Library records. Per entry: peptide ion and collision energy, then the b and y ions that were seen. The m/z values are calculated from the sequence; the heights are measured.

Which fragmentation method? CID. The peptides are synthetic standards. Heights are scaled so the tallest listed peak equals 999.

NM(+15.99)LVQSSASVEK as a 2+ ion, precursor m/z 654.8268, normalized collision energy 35
[835.416, 999] (y8) | [934.430, 639] (b9) | [1047.568, 609] (y10) | [375.170, 470] (b3) |
[707.357, 440] (y7) | [474.238, 400] (b4) | [262.086, 330] (b2) | [602.297, 190] (b5) |
[620.325, 190] (y6) | [462.256, 140] (y4) | [597.805, 110] (y11²⁺) | [533.293, 100] (y5) |
[689.329, 70] (b6) | [276.155, 60] (y2) | [847.398, 50] (b8) | [1033.498, 50] (b10) |
[1162.541, 50] (b11) | [524.288, 30] (y10²⁺) | [776.361, 30] (b7)

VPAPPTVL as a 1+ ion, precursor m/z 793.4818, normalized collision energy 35
[526.324, 999] (y5) | [662.387, 370] (b7) | [597.361, 70] (y6) | [563.319, 60] (b6) |
[694.413, 50] (y7) | [429.271, 40] (y4) | [365.218, 10] (b4)

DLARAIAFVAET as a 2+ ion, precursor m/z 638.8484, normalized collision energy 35
[579.319, 999] (b11²⁺) | [957.552, 629] (b9) | [858.483, 440] (b8) | [711.415, 230] (b7) |
[1028.589, 210] (b10) | [581.335, 170] (y11²⁺) | [419.214, 160] (y4) | [514.798, 160] (b10²⁺) |
[566.282, 160] (y5) | [320.145, 150] (y3) | [527.294, 80] (b5) | [300.155, 70] (b3) |
[479.279, 70] (b9²⁺) | [524.793, 60] (y10²⁺) | [750.403, 50] (y7) | [249.108, 40] (y2) |
[456.257, 30] (b4) | [489.274, 30] (y9²⁺) | [429.745, 20] (b8²⁺) | [821.440, 20] (y8) |
[1157.631, 20] (b11) | [320.692, 10] (b6²⁺)

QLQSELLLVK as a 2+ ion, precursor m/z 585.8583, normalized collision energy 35
[801.508, 999] (y7) | [929.567, 579] (y8) | [472.349, 529] (y4) | [359.265, 509] (y3) |
[714.476, 300] (y6) | [246.181, 280] (y2) | [465.287, 240] (y8²⁺) | [1024.604, 140] (b9) |
[242.150, 120] (b2) | [370.208, 80] (b3) | [925.535, 70] (b8) | [812.451, 50] (b7) |
[699.367, 40] (b6) | [521.829, 30] (y9²⁺) | [1042.651, 20] (y9)

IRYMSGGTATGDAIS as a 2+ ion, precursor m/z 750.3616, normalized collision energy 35
[697.840, 999] (b14²⁺) | [641.298, 480] (b13²⁺) | [937.456, 170] (b9) | [1281.589, 140] (b13) |
[1038.504, 110] (b10) | [564.296, 90] (b4) | [651.328, 80] (b5) | [563.267, 70] (y6) |
[634.304, 70] (y7) | [605.780, 60] (b12²⁺) | [1210.552, 60] (b12) | [866.419, 50] (b8) |
[936.427, 50] (y11) | [693.820, 40] (y14²⁺) | [1230.531, 40] (y13) | [708.350, 30] (b6) |
[765.371, 30] (b7) | [849.395, 30] (y10) | [1095.525, 30] (b11) | [270.192, 20] (b2) |
[433.256, 20] (b3) | [462.219, 20] (y5) | [548.266, 20] (b11²⁺) | [735.352, 20] (y8) |
[1067.467, 20] (y12) | [219.134, 10] (y2) | [290.171, 10] (y3)

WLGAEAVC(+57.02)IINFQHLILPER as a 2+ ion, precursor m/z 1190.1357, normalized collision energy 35
[1266.695, 999] (y10) | [1652.894, 839] (y13) | [1379.779, 739] (y11) | [514.298, 629] (y4) |
[1040.554, 559] (y18²⁺) | [401.214, 529] (y3) | [877.525, 519] (y7) | [1865.973, 490] (b16) |
[1752.889, 470] (b15) | [1979.057, 470] (b17) | [1005.584, 450] (y8) | [1152.652, 420] (y9) |
[740.466, 410] (y6) | [627.382, 340] (y5) | [1492.863, 260] (y12) | [912.003, 250] (y15²⁺) |
[1751.963, 220] (y14) | [1639.805, 200] (b14) | [628.309, 170] (b6) | [1113.576, 170] (b10) |
[727.377, 160] (b7) | [976.525, 150] (y16²⁺) | [1000.492, 150] (b9) | [1374.688, 100] (b12) |
[1823.000, 100] (y15) | [887.408, 90] (b8) | [1502.746, 80] (b13) | [876.485, 70] (y14²⁺) |
[1012.043, 60] (y17²⁺) | [1097.096, 60] (y19²⁺) | [1103.080, 60] (b19²⁺) | [1227.619, 60] (b11) |
[557.272, 50] (b5) | [1952.042, 50] (y16) | [1038.559, 40] (b18²⁺) | [428.229, 30] (b4) |
[826.951, 30] (y13²⁺) | [933.490, 30] (b16²⁺) | [357.192, 20] (b3) | [633.851, 20] (y10²⁺) |
[690.393, 20] (y11²⁺) | [990.032, 20] (b17²⁺) | [820.406, 10] (b14²⁺)

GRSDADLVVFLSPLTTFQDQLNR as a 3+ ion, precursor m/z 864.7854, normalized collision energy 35
[1332.691, 999] (y11) | [666.849, 929] (y11²⁺) | [920.458, 649] (y7) | [630.833, 629] (b12²⁺) |
[1260.658, 599] (b12) | [773.390, 569] (y6) | [645.331, 519] (y5) | [710.365, 519] (y12²⁺) |
[913.474, 509] (b9) | [1021.506, 490] (y8) | [1152.597, 480] (b21²⁺) | [974.512, 440] (b18²⁺) |
[587.317, 430] (b11²⁺) | [1419.723, 420] (y12) | [1122.554, 410] (y9) | [1096.055, 380] (b20²⁺) |
[1173.626, 360] (b11) | [786.425, 340] (b15²⁺) | [814.405, 330] (b8) | [1209.619, 310] (b22²⁺) |
[836.949, 290] (b16²⁺) | [530.775, 250] (b10²⁺) | [1060.542, 250] (b10) | [840.441, 240] (y14²⁺) |
[735.901, 230] (b14²⁺) | [1032.026, 160] (b19²⁺) | [402.246, 150] (y3) | [530.305, 130] (y4) |
[289.162, 120] (y2) | [679.359, 110] (b13²⁺) | [766.907, 110] (y13²⁺) | [910.483, 110] (b17²⁺) |
[889.975, 100] (y15²⁺) | [457.241, 90] (b9²⁺) | [561.781, 90] (y9²⁺) | [1235.638, 90] (y10) |
[715.337, 80] (b7) | [407.706, 50] (b8²⁺) | [602.253, 50] (b6) | [1470.795, 50] (b14) |
[416.189, 30] (b4) | [618.323, 30] (y10²⁺) | [301.162, 20] (b3) | [460.733, 20] (y7²⁺) |
[511.257, 20] (y8²⁺) | [939.510, 20] (y16²⁺) | [1053.565, 20] (y18²⁺) | [1532.807, 20] (y13) |
[1679.875, 20] (y14) | [487.226, 10] (b5)

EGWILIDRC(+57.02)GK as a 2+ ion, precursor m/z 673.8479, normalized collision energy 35
[861.461, 999] (y7) | [520.266, 839] (y4) | [748.377, 709] (y6) | [635.293, 579] (y5) |
[609.327, 500] (y10²⁺) | [580.816, 390] (y9²⁺) | [373.151, 330] (b3) | [974.545, 320] (y8) |
[599.319, 200] (b5) | [487.776, 190] (y8²⁺) | [827.430, 190] (b7) | [486.235, 170] (b4) |
[983.531, 110] (b8) | [712.403, 100] (b6) | [1200.583, 80] (b10) | [600.795, 70] (b10²⁺) |
[364.165, 60] (y3) | [572.284, 50] (b9²⁺) | [1143.562, 50] (b9) | [431.234, 40] (y7²⁺) |
[204.134, 20] (y2) | [318.150, 10] (y5²⁺) | [1160.625, 10] (y9)

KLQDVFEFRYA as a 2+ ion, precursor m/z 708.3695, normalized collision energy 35
[832.399, 999] (y6) | [556.288, 749] (y4) | [931.467, 729] (y7) | [1174.553, 629] (y9) |
[1046.494, 509] (y8) | [1287.637, 420] (y10) | [582.314, 410] (b9²⁺) | [685.330, 320] (y5) |
[485.272, 310] (b4) | [860.451, 310] (b7) | [663.846, 300] (b10²⁺) | [584.340, 250] (b5) |
[409.219, 120] (y3) | [242.186, 80] (b2) | [370.245, 70] (b3) | [731.409, 70] (b6) |
[1007.520, 70] (b8) | [343.169, 50] (y5²⁺) | [644.322, 30] (y10²⁺) | [253.118, 20] (y2) |
[587.780, 20] (y9²⁺) | [1163.621, 20] (b9)

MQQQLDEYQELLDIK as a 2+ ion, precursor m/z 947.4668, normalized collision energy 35
[1265.626, 999] (y10) | [1378.710, 601] (y11) | [817.917, 540] (y13²⁺) | [1021.556, 540] (y8) |
[1150.599, 500] (y9) | [858.493, 428] (y7) | [1634.737, 387] (b13) | [1506.769, 377] (y12) |
[730.435, 357] (y6) | [1519.710, 296] (b12) | [488.308, 265] (y4) | [375.224, 245] (y3) |
[629.308, 245] (b5) | [601.392, 214] (y5) | [1406.626, 184] (b11) | [516.224, 173] (b4) |
[873.377, 173] (b7) | [1747.821, 173] (b14) | [744.334, 163] (b6) | [1164.499, 163] (b9) |
[1036.440, 153] (b8) | [1293.542, 143] (b10) | [388.165, 102] (b3) | [575.803, 51] (y9²⁺) |
[881.947, 51] (y14²⁺) | [511.282, 20] (y8²⁺) | [633.317, 20] (y10²⁺) | [429.750, 10] (y7²⁺) |
[753.888, 10] (y12²⁺)